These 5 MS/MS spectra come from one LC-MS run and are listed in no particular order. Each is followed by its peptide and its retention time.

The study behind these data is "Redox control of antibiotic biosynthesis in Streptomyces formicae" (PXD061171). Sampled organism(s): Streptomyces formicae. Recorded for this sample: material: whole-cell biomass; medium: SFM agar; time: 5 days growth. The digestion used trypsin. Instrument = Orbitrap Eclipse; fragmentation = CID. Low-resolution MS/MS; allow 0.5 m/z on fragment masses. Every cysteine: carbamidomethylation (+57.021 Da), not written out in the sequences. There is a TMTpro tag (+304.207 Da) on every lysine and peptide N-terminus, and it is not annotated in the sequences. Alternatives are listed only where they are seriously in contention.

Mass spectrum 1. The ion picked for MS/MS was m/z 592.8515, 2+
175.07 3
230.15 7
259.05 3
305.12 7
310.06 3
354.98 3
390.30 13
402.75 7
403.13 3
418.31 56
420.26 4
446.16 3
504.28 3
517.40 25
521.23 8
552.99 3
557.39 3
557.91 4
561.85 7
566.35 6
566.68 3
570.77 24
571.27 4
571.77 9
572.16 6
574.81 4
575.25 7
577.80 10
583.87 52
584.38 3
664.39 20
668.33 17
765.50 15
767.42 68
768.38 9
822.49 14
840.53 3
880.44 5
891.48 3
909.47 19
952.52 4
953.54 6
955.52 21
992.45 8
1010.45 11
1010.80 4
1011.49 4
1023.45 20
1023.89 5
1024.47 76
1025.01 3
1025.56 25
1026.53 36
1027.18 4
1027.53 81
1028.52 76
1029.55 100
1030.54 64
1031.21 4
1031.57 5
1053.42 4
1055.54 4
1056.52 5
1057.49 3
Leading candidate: IVFTGSTR, 0.99
Ions assigned:
y7	767.42
b1	418.31
parent-H2O++	583.87
b2	517.40
b3	664.39
b6	909.47
y6	668.33
b4	765.50
b5	822.49
a1	390.30
b7	1010.45
y7 isotope	768.38
y5	521.23
y4	420.26
y5-NH3	504.28
y1	175.07
y2-NH3	259.05
b6-H2O	891.48
y4-NH3	403.13
Eluted at 62.4 min

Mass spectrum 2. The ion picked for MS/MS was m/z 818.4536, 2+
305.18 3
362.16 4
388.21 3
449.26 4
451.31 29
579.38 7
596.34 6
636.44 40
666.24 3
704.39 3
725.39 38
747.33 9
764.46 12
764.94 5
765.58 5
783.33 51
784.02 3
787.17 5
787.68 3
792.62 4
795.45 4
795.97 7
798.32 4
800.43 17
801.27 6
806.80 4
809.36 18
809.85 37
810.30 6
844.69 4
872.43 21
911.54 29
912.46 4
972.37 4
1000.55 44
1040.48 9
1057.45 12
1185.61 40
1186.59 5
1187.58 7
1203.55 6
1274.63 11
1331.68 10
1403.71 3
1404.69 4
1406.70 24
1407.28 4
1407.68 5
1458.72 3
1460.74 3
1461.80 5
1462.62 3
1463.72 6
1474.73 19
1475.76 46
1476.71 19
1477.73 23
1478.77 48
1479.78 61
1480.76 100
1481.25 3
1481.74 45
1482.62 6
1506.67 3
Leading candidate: GSFEFQGQK, 0.99
Ions assigned:
b6	1000.55
b8	1185.61
y3	636.44
b4	725.39
parent-H2O++	809.85
y1	451.31
y5	911.54
b5	872.43
y4	764.46
b7	1057.45
y8	1274.63
y6 or b7-NH3	1040.48
y7	1187.58
y2	579.38
b3	596.34
b8 isotope	1186.59
y5 isotope	912.46
b1	362.16
b2	449.26
Eluted at 62.2 min

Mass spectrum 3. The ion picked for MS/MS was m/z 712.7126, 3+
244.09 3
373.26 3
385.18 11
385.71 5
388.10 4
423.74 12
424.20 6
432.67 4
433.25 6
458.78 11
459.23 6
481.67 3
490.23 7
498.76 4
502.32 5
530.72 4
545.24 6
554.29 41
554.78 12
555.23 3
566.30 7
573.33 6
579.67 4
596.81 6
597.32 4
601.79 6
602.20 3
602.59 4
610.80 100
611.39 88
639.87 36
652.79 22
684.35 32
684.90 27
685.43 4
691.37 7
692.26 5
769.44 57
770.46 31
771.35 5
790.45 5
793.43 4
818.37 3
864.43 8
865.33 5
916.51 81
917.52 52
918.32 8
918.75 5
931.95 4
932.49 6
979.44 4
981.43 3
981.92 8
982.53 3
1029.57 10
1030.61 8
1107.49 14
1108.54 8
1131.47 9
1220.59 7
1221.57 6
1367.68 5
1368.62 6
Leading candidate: QDGSTADQIFPVAEVVR, 0.99
Ions assigned:
b9++	610.80
y8	916.51
y7	769.44
y8 isotope	917.52
b8++	554.29
b10++	684.35
y7 isotope	770.46
b8	1107.49
y8++	458.78
y7++	385.18
y9	1029.57
b8 isotope	1108.54
b6	864.43
b9	1220.59
b1	433.25
b8-H2O++	545.24
b9-H2O++	601.79
b9 isotope	1221.57
y5	573.33
y4	502.32
b10	1367.68
b6 isotope	865.33
b5	793.43
b7	979.44
b15++	931.95
y3	373.26
Eluted at 82.3 min

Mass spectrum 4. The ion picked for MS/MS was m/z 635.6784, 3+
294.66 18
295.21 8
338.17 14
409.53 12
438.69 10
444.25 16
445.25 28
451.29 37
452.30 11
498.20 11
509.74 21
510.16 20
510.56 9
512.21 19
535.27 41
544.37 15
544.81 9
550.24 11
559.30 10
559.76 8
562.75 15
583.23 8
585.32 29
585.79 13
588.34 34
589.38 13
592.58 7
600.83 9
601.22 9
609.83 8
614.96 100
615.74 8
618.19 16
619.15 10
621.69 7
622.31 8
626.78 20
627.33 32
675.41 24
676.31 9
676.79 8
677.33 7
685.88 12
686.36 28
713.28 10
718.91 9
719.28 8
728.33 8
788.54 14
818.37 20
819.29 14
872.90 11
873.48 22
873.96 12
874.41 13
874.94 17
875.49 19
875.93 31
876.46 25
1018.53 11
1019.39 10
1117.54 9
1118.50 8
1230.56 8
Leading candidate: DDPADAEVLSHK, 0.99
Ions assigned:
b2	535.27
y1	451.29
y2	588.34
b6++	445.25
y3	675.41
b7++	509.74
b5	818.37
y2++	294.66
y5++	444.25
y7++	544.37
y3++	338.17
b5 isotope	819.29
y4	788.54
y2 isotope	589.38
y10++	685.88
b7	1018.53
b8-H2O++	550.24
y1 isotope	452.30
b8++	559.30
y3 isotope	676.31
b8	1117.54
b11-H2O++	718.91
b9	1230.56
b11++	728.33
y10-H2O++	676.79
Eluted at 55.5 min

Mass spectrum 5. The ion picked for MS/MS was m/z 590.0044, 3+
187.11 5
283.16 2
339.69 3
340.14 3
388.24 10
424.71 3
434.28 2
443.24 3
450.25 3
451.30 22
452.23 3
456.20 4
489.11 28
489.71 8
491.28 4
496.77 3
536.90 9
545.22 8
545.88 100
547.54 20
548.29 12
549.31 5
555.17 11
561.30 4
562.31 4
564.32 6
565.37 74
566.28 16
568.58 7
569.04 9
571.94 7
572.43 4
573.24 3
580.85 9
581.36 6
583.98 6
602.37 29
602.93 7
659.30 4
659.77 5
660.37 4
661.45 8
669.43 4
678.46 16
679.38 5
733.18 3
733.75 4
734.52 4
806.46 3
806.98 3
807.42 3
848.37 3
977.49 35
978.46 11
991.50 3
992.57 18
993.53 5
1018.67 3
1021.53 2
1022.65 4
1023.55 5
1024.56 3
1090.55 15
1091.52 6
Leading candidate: ELGDEELLNK, 0.99
Ions assigned:
b7++	545.88
y2	565.37
b6	977.49
b8++ or y8-H2O++	602.37
b6++	489.11
y1	451.30
y3	678.46
y2 isotope	566.28
b7	1090.55
b6 isotope	978.46
b7-H2O++	536.90
y3-NH3	661.45
b7 isotope	1091.52
y3 isotope	679.38
y1 isotope	452.23
b5++	424.71
y3++	339.69
b5	848.37
y2++	283.16
Eluted at 70.7 min